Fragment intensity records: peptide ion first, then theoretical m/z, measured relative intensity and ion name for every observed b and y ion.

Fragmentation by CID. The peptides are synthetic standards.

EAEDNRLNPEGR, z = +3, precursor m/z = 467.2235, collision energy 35
175.119	1	y_1
181.095	1	y_3^2
201.087	1	b_2
229.622	40	y_4^2
232.140	4	y_2
286.643	9	y_5^2
330.130	1	b_3
343.185	4	y_6^2
358.154	1	b_6^2
361.183	4	y_3
414.696	1	b_7^2
421.236	14	y_7^2
445.157	10	b_4
458.236	100	y_4
471.717	1	b_8^2
478.257	17	y_8^2
520.244	1	b_9^2
535.771	17	y_9^2
559.199	1	b_5
572.279	23	y_5
584.765	1	b_10^2
600.292	14	y_10^2
613.276	7	b_11^2
635.810	2	y_11^2
685.363	3	y_6
715.301	1	b_6
828.385	1	b_7
942.428	1	b_8
955.507	1	y_8

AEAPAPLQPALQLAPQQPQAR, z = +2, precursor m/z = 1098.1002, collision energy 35
369.177	1	b_4
374.215	1	y_3
440.214	4	b_5
471.267	12	y_4
537.267	1	b_6
568.812	1	y_10^2
599.326	3	y_5
625.354	1	y_11^2
650.351	7	b_7
709.399	2	y_13^2
727.385	2	y_6
773.428	2	y_14^2
778.409	18	b_8
824.437	100	y_7
829.970	2	y_15^2
875.462	1	b_9
878.497	33	y_16^2
895.474	33	y_8
946.499	3	b_10
962.542	51	y_18^2
998.060	35	y_19^2
1008.559	16	y_9
1059.583	11	b_11
1062.582	6	y_20^2
1136.617	13	y_10
1187.642	6	b_12
1249.701	6	y_11
1300.726	17	b_13
1371.763	54	b_14
1417.791	67	y_13
1468.816	1	b_15
1545.850	10	y_14
1596.874	3	b_16
1658.934	1	y_15
1724.933	16	b_17
1755.986	8	y_16
1827.024	1	y_17
1924.076	1	y_18
1950.044	1	b_19

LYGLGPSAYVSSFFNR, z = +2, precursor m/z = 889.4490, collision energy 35
277.155	2	b_2
289.162	3	y_2
334.176	14	b_3
436.230	8	y_3
447.260	6	b_4
504.282	7	b_5
510.251	1	y_8^2
545.769	1	y_9^2
583.299	9	y_4
589.285	1	y_10^2
601.334	1	b_6
637.812	22	y_11^2
666.323	39	y_12^2
670.331	24	y_5
688.366	5	b_7
722.865	25	y_13^2
751.375	60	y_14^2
757.363	64	y_6
759.404	18	b_8
832.907	14	y_15^2
856.431	50	y_7
922.467	12	b_9
1019.495	76	y_8
1021.535	28	b_10
1090.532	35	y_9
1108.567	6	b_11
1177.564	7	y_10
1195.599	3	b_12
1274.616	95	y_11
1331.638	100	y_12
1342.668	6	b_13
1444.722	3	y_13
1489.736	3	b_14
1501.743	9	y_14
1603.779	4	b_15

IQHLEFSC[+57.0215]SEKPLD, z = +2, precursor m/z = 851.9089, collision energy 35
242.150	1	b_2
247.129	1	y_2
344.182	23	y_3
379.209	12	b_3
424.695	1	y_7^2
468.211	1	y_8^2
472.277	10	y_4
492.293	9	b_4
508.237	1	b_8^2
541.745	1	y_9^2
551.753	1	b_9^2
601.319	2	y_5
606.266	1	y_10^2
616.274	1	b_10^2
621.336	16	b_5
662.808	1	y_11^2
680.322	4	b_11^2
688.351	7	y_6
728.848	6	b_12^2
731.338	100	y_12^2
768.404	19	b_6
785.390	55	b_13^2
795.367	4	y_13^2
855.436	1	b_7
935.414	20	y_8
1015.467	9	b_8
1082.482	31	y_9
1102.499	5	b_9
1211.525	40	y_10
1231.541	29	b_10
1324.609	25	y_11
1359.636	69	b_11
1456.689	1	b_12
1461.668	21	y_12

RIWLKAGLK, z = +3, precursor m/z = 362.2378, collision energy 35
147.113	23	y_1
159.113	5	y_3^2
194.631	3	y_4^2
228.640	6	b_3^2
258.679	10	y_5^2
260.197	5	y_2
270.192	14	b_2
285.182	1	b_4^2
315.221	4	y_6^2
317.218	19	y_3
349.229	4	b_5^2
384.748	16	b_6^2
388.255	85	y_4
408.261	3	y_7^2
413.258	9	b_7^2
456.272	98	b_3
464.803	7	y_8^2
469.800	15	b_8^2
516.350	25	y_5
569.356	100	b_4
629.434	3	y_6
697.451	11	b_5
768.488	1	b_6
815.514	1	y_7
825.509	1	b_7

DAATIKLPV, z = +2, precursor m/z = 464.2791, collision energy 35
187.071	34	b_2
215.139	64	y_2
258.108	37	b_3
285.205	1	y_5^2
328.223	14	y_3
335.729	3	y_6^2
357.213	1	b_7^2
359.156	61	b_4
371.247	23	y_7^2
405.740	34	b_8^2
406.766	8	y_8^2
456.318	59	y_4
472.240	11	b_5
569.402	100	y_5
600.335	8	b_6
670.450	99	y_6
713.419	97	b_7
741.487	49	y_7
810.472	1	b_8
812.524	1	y_8